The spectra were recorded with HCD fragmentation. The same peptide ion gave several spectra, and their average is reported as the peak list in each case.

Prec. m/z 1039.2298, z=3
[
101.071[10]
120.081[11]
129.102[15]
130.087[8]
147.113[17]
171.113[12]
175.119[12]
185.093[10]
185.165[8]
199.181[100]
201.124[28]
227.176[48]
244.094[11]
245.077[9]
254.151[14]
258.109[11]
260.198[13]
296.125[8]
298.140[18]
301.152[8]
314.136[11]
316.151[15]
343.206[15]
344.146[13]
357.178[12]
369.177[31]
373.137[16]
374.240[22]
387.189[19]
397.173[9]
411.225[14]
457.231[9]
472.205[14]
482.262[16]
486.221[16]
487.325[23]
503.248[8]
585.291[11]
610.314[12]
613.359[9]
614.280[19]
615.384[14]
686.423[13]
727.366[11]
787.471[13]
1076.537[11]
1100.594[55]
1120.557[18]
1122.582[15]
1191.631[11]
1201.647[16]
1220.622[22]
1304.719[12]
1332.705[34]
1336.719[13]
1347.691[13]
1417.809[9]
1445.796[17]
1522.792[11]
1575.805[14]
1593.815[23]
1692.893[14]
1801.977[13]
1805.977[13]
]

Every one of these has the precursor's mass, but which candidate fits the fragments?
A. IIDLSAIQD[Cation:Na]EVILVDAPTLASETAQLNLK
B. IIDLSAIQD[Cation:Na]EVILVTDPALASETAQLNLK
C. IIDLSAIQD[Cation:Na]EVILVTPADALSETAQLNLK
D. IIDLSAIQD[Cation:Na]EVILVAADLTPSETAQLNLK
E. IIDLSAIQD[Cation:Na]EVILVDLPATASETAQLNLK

Answer D: IIDLSAIQD[Cation:Na]EVILVAADLTPSETAQLNLK. b and y ions that find a matching peak: 12 for A, 12 for B, 12 for C, 15 for D and 12 for E.

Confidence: firm
Peak identities:
mz,ion
101.071,immonium Q
129.102,y1-18
130.087,y1-17
147.113,y1
171.113,VA internal
185.093,PS internal
199.181,a2
201.124,LS internal
227.176,b2
258.109,AAD internal
260.198,y2
296.125,PSE-18 internal
298.140,DLS-18 internal
301.152,TAQ internal
314.136,PSE internal
316.151,DLS internal
357.178,VAAD internal
374.240,y3
387.189,DLSA internal
486.221,PSETA internal
487.325,y4
613.359,b6
614.280,PSETAQ internal
615.384,y5
686.423,y6
787.471,y7
1100.594,y10
1120.557,b10
1122.582,y21-18^2+
1201.647,y11
1304.719,a12
1332.705,b12
1417.809,a13
1445.796,b13
1801.977,b17